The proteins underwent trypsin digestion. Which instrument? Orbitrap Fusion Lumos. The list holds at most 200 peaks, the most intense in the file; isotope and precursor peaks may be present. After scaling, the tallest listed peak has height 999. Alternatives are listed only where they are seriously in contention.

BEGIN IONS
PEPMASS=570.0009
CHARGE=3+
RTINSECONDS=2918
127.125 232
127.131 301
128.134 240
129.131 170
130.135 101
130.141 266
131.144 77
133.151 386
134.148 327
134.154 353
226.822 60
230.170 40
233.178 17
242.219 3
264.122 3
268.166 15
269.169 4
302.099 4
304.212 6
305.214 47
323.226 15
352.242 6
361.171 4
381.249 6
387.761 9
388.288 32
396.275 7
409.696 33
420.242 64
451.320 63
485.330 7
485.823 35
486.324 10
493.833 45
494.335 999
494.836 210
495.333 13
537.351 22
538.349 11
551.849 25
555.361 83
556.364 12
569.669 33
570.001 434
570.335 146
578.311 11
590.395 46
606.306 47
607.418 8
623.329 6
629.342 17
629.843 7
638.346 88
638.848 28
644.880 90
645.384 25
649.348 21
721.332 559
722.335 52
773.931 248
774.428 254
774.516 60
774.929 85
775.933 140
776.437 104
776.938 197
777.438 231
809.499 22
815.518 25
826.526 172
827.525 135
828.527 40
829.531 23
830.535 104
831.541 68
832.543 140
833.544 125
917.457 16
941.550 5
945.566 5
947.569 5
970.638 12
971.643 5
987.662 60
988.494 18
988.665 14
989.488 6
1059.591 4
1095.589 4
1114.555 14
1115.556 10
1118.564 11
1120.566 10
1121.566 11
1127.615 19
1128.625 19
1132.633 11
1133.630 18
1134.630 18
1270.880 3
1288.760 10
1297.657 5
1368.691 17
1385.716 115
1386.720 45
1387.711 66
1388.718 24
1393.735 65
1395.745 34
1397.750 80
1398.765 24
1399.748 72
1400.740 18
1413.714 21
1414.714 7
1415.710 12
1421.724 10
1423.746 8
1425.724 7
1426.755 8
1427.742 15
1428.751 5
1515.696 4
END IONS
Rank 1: (tmtpro)-N(deam)GEDPVAIRK(tmtpro)
Probability: 0.99
Could also be: none
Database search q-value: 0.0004
Order not fixed by the main ion series: G2-E3, P5-V6
Annotated peaks: 451.32 y_1, 607.42 y_2, 304.21 y_2++, 396.28 y_4++, 987.66 y_6, 494.34 y_6++, 551.85 y_7++, 1288.76 y_9, 644.88 y_9++, 420.24 b_1, 606.31 b_3, 721.33 b_4, 917.46 b_6, 988.49 b_7, 629.34 b_9++, 590.40 y_2-NH3, 352.24 y_3-NH3++, 774.52 y_4-NH3, 387.76 y_4-NH3++, 970.64 y_6-NH3, 485.82 y_6-NH3++, 578.31 a_3, 570.00 precursor+++, 268.17 PVA internal, 302.10 GED internal, 381.25 PVAI internal, 537.35 PVAIR internal, 305.21 tag ion, 127.13 reporter ion, 127.13 reporter ion, 128.13 reporter ion, 129.13 reporter ion, 130.14 reporter ion, 130.14 reporter ion, 131.14 reporter ion, 133.15 reporter ion, 134.15 reporter ion, 134.15 reporter ion, 269.17 PVA internal isotope, 486.32 y_6-NH3++ isotope, 494.84 y_6++ isotope, 538.35 PVAIR internal isotope, 570.34 precursor+++ isotope, 629.84 b_9++ isotope, 645.38 y_9++ isotope, 722.34 b_4 isotope, 971.64 y_6-NH3 isotope, 988.67 y_6 isotope